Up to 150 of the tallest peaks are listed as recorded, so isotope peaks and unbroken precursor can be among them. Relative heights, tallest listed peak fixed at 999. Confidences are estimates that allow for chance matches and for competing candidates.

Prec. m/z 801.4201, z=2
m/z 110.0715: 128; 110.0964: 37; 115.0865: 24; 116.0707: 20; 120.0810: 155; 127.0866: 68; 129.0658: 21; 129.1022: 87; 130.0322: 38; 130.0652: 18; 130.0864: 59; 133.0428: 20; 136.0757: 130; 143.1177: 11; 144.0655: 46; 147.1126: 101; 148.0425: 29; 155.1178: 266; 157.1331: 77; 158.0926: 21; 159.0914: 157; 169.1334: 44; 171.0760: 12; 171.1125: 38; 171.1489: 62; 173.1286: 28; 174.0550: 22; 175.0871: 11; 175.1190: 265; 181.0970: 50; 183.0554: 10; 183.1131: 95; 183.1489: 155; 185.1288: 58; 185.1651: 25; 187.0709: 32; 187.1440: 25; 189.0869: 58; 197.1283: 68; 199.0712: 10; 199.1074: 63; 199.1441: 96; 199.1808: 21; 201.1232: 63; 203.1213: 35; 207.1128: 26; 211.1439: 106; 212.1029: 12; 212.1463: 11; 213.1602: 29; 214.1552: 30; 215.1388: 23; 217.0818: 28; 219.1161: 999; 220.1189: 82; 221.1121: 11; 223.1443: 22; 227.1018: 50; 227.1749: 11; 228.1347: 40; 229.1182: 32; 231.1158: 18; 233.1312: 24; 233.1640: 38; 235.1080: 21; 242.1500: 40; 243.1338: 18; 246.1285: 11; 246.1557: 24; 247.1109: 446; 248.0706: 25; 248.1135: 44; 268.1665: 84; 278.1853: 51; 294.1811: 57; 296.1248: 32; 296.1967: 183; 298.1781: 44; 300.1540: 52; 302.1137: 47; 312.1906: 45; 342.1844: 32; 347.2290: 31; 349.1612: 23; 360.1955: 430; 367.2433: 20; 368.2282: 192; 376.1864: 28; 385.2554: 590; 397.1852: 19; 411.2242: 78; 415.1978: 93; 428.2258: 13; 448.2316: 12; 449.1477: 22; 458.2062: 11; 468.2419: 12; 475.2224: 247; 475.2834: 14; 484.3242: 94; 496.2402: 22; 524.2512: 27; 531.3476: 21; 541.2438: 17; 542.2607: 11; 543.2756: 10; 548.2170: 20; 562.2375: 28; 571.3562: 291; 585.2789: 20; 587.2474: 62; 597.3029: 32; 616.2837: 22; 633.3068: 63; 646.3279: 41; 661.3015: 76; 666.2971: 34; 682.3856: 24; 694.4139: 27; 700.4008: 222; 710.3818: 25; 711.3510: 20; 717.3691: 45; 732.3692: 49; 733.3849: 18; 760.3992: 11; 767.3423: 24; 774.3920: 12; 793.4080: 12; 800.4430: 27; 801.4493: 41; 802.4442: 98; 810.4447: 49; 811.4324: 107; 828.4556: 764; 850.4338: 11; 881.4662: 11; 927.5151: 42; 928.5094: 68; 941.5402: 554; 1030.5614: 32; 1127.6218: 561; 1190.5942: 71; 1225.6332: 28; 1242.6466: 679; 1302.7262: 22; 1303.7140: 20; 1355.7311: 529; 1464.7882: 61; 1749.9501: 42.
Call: M(ox)VLDWIQESVPIR
Confidence: very strong
Calculated mass: 1600.8283 Da | Precursor mass error: -1.7 ppm | Matched intensity: 69% | Observed mass: 1600.826 Da | Order taken from the database: M1-V2, P11-I12
Assignments:
* 158.0926 = y1-NH3+
* 159.0914 = immonium W
* 169.1334 = int. VP-CO
* 175.1190 = y1+
* 183.1131 = b2-CH4SO+
* 183.1489 = int. PI-CO
* 185.1651 = int. VL-CO
* 189.0869 = int. ES-CO
* 197.1283 = int. VP
* 199.0712 = int. ES-H2O
* 201.1232 = int. LD-CO
* 211.1439 = int. PI
* 212.1463 = int. PI iso1
* 213.1602 = int. VL
* 214.1552 = int. IQ-CO
* 217.0818 = int. ES
* 219.1161 = a2+
* 220.1189 = a2+ iso1
* 229.1182 = int. LD
* 242.1500 = int. IQ
* 247.1109 = b2+
* 248.1135 = b2+ iso1
* 296.1967 = b3-CH4SO+
* 302.1137 = int. DW
* 342.1844 = b3-H2O+
* 360.1955 = b3+
* 367.2433 = y3-H2O+
* 368.2282 = y3-NH3+
* 385.2554 = y3+
* 411.2242 = b4-CH4SO+
* 415.1978 = int. LDW
* 428.2258 = int. WIQ
* 475.2224 = b4+
* 484.3242 = y4+
* 571.3562 = y5+
* 597.3029 = b5-CH4SO+
* 633.3068 = a5+
* 661.3015 = b5+
* 682.3856 = y6-H2O+
* 700.4008 = y6+
* 774.3920 = b6+
* 810.4447 = y7-H2O+
* 811.4324 = y7-NH3+
* 828.4556 = y7+
* 941.5402 = y8+
* 1127.6218 = y9+
* 1242.6466 = y10+
* 1355.7311 = y11+

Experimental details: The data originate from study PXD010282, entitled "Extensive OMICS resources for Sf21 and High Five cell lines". The study covers Spodoptera frugiperda and Trichoplusia ni. Recorded for this sample: strain: Sf21; material: cells; extract: tryptic peptides, high pH reversed-phase prefractionated; method: MaxQuant Andromeda peak list, HCD FTMS. Digestion protease: trypsin. Charge deconvolution was applied to those fragments whose charge was readable.